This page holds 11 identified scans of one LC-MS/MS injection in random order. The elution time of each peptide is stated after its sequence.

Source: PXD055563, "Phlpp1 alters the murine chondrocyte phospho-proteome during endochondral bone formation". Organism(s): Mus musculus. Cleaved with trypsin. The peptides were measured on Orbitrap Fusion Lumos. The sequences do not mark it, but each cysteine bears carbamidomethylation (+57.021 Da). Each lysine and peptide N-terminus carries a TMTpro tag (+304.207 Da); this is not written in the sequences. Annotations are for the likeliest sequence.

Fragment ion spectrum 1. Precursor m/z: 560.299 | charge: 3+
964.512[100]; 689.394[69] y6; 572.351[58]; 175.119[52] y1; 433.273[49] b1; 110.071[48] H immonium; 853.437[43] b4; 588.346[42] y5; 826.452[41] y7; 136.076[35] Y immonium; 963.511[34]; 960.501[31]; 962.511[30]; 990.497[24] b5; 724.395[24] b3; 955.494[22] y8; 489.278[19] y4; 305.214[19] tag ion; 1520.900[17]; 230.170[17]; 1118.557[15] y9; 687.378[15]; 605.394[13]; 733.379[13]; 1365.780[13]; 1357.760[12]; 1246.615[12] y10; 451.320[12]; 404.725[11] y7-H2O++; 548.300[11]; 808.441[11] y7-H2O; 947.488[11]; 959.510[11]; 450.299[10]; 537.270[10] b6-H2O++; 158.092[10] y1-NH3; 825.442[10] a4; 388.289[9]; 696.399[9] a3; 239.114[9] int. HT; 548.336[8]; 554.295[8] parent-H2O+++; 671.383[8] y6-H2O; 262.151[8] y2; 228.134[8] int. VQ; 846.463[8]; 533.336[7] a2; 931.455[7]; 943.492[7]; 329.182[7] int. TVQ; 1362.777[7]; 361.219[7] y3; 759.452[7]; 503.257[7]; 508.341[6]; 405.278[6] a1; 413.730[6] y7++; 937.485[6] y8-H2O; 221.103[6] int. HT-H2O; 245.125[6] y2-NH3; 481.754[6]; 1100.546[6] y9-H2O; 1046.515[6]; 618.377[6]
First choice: QQYEHTVQVSR (0.99)
tR = 38.2 min

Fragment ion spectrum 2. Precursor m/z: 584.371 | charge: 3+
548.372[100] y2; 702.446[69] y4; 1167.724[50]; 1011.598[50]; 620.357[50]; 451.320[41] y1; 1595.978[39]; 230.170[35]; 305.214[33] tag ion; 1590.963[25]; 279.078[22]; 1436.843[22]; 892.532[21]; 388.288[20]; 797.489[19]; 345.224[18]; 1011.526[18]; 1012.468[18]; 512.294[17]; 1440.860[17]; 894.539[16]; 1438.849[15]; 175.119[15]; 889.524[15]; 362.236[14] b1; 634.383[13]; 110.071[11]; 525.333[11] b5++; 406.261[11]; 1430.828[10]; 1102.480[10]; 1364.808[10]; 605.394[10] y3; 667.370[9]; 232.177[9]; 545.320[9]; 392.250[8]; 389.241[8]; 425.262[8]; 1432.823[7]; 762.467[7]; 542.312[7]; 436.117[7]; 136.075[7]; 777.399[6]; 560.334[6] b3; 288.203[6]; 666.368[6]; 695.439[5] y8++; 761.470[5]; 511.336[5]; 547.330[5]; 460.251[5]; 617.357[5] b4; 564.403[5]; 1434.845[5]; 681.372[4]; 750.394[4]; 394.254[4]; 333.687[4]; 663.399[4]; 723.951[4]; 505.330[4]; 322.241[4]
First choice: GPTGKPGPK (0.99)
tR = 45.3 min

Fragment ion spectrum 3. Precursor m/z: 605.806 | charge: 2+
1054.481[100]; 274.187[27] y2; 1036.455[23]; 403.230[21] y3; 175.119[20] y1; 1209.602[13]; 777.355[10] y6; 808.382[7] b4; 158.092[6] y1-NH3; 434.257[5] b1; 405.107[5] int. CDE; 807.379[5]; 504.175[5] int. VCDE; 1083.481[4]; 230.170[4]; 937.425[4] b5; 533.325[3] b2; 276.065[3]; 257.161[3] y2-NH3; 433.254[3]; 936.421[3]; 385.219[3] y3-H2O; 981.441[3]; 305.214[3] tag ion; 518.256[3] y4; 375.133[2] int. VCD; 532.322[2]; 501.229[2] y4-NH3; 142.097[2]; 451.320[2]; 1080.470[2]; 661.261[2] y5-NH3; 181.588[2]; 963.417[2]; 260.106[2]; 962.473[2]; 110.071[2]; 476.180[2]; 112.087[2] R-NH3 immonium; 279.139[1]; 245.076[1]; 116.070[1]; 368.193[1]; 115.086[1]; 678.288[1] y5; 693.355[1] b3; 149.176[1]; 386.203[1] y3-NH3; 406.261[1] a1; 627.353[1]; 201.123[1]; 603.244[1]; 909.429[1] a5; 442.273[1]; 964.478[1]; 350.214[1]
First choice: EVCDEVR (0.99)
tR = 39.5 min

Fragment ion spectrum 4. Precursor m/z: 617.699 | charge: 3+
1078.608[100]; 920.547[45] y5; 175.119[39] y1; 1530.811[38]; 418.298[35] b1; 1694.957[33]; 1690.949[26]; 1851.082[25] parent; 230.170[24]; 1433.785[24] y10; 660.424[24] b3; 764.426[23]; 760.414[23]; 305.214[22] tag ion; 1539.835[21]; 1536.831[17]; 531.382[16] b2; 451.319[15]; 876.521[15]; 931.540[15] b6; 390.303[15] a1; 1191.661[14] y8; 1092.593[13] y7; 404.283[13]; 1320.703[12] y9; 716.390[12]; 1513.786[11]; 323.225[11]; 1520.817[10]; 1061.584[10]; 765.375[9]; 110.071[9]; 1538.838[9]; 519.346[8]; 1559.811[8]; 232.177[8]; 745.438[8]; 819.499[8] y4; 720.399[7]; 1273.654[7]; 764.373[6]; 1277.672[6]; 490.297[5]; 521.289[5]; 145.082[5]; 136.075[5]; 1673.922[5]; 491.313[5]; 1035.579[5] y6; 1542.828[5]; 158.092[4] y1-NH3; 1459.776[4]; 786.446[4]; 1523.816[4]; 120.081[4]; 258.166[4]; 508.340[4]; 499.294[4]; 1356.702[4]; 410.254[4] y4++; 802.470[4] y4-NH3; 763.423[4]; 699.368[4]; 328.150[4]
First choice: IIEVGDTPKDR (0.99)
tR = 68.6 min

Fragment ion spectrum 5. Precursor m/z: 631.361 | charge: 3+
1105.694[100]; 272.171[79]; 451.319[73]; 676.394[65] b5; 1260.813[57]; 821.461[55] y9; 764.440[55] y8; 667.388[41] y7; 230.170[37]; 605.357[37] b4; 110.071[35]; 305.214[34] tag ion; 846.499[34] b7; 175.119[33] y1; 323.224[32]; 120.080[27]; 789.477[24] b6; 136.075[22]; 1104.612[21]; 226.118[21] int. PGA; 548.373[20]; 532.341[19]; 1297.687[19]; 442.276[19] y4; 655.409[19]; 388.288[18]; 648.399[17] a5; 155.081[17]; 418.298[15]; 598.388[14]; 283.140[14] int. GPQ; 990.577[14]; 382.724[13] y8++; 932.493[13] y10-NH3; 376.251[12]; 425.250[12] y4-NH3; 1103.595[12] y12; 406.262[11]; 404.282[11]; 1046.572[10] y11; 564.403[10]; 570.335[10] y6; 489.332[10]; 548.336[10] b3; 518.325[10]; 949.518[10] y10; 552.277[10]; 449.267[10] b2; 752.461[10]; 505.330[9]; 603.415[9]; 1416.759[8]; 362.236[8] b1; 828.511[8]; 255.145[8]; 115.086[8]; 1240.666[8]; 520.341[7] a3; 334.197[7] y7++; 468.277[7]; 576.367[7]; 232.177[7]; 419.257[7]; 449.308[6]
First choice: GSVGALGPQGPPGAPGIR (0.99)
tR = 73.2 min

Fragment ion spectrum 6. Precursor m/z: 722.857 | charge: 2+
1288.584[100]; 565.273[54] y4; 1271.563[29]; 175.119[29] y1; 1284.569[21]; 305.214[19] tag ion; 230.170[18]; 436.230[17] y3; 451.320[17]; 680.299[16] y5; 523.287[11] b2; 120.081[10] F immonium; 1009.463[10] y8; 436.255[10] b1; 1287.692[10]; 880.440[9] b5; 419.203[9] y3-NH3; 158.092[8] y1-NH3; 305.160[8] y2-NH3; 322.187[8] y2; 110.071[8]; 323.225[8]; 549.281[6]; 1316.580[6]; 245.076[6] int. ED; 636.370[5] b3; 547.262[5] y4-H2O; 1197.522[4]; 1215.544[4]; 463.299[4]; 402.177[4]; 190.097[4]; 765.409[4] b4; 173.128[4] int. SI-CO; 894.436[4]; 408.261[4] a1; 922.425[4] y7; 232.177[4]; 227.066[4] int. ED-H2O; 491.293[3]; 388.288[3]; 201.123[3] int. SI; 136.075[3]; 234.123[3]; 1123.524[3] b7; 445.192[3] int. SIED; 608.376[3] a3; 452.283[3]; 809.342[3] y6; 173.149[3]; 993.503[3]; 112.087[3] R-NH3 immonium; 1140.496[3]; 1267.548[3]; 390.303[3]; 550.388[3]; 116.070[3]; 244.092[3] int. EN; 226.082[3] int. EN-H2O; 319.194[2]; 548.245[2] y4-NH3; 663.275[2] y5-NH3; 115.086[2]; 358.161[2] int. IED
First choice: MSIEDENFR (0.99)
tR = 69.0 min

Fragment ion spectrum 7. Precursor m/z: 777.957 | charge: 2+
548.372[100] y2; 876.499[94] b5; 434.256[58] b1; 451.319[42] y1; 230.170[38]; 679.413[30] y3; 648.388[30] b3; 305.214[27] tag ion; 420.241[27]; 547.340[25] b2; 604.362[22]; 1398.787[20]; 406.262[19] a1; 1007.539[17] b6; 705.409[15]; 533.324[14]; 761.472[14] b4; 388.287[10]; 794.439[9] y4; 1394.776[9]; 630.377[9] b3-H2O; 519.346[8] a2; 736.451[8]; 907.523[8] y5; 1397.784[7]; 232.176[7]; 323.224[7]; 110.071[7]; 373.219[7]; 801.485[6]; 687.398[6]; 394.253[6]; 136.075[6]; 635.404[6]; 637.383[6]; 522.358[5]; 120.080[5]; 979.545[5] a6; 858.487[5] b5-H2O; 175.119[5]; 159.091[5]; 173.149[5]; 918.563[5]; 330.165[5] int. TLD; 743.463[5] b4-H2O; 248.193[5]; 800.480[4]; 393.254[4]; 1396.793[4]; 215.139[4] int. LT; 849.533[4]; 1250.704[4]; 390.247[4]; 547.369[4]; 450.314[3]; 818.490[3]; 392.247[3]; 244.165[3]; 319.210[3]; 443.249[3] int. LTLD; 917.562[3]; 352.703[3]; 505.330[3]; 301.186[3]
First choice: ELTLDMPK (0.99)
Probably co-isolated: DIATIVADK (2+), giving b2 533.324, b3 604.362, y3 637.383, b4 705.409, y4 736.451, b5 818.490, y5 849.533, b6 917.562
tR = 90.5 min

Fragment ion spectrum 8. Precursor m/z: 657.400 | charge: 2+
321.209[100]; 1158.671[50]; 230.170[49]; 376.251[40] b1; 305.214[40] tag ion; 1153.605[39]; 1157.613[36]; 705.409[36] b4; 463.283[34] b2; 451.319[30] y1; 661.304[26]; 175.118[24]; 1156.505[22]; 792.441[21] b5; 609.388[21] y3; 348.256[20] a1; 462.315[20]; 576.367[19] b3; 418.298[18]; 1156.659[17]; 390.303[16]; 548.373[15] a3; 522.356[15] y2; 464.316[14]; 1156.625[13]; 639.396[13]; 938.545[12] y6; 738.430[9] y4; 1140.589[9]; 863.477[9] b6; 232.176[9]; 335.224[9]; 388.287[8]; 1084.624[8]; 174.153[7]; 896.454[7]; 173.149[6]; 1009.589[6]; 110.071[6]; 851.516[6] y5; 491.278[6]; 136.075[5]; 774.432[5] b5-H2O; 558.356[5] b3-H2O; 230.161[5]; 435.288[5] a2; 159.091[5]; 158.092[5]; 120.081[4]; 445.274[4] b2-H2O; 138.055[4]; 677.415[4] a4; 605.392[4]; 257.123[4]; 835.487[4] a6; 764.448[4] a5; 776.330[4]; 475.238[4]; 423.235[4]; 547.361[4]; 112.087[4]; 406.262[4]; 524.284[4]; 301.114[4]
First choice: ASLESAK (0.99)
tR = 53.0 min

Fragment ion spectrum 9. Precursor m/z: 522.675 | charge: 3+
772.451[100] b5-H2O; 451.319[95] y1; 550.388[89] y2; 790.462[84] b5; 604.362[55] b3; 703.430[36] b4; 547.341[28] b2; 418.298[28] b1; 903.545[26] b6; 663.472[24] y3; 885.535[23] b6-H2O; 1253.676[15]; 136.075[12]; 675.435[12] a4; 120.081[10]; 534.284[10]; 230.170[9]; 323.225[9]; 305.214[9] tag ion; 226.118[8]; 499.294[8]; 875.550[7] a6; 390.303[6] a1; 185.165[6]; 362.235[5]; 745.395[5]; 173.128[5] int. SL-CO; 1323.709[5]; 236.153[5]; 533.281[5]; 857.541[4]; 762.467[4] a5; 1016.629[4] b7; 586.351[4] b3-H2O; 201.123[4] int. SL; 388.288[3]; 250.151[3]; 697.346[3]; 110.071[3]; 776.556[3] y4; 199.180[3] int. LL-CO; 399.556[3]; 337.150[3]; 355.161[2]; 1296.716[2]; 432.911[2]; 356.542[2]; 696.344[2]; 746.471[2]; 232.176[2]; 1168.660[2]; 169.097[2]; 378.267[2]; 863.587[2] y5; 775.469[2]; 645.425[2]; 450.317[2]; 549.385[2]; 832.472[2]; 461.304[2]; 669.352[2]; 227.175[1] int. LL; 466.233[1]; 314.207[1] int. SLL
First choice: IEGVSLLVK (0.99)
tR = 104.2 min

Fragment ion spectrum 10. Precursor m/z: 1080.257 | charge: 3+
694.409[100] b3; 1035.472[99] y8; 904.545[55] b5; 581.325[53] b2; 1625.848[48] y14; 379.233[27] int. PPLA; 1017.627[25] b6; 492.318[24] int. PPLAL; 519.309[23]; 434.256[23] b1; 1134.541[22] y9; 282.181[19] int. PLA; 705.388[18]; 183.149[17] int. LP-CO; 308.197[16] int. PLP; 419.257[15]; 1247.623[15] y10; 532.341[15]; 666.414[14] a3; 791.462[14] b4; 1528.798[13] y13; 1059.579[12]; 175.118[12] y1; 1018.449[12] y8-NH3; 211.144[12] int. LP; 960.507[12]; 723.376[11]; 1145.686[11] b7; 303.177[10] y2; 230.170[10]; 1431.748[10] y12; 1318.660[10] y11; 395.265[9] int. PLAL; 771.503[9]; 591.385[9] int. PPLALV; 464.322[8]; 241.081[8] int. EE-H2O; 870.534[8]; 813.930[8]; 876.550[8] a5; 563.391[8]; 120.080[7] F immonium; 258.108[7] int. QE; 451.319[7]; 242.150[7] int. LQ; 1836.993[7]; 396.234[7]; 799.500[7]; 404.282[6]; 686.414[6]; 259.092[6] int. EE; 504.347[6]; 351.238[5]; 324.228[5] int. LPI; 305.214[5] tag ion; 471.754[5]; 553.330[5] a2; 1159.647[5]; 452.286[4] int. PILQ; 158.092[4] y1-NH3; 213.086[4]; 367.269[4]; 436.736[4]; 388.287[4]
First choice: EFLPILQEEPLPPLALVPFTEEEQR (0.99)
tR = 132.5 min

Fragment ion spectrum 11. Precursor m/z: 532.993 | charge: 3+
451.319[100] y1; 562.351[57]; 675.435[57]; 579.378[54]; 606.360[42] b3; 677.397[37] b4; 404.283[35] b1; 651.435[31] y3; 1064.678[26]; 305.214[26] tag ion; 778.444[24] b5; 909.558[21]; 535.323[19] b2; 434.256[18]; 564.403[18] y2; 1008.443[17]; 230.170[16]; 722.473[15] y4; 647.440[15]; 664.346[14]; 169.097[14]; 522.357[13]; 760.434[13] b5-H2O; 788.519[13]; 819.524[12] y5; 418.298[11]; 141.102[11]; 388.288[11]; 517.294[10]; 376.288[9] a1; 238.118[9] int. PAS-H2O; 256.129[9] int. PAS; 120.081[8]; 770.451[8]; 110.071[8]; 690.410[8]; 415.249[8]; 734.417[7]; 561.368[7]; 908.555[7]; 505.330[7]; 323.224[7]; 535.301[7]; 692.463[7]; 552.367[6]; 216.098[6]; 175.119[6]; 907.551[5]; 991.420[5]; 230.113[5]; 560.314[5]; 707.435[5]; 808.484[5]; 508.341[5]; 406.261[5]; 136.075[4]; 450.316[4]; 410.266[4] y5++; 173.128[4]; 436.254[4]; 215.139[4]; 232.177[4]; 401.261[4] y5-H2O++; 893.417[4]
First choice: VMAATPASLK (0.99)
Probably co-isolated: VTGIITQGAK (3+), giving b2 505.330, y2 522.357, b3 562.351, y3 579.378, b4 675.435, y4 707.435, b5 788.519, y5 808.484
tR = 78.5 min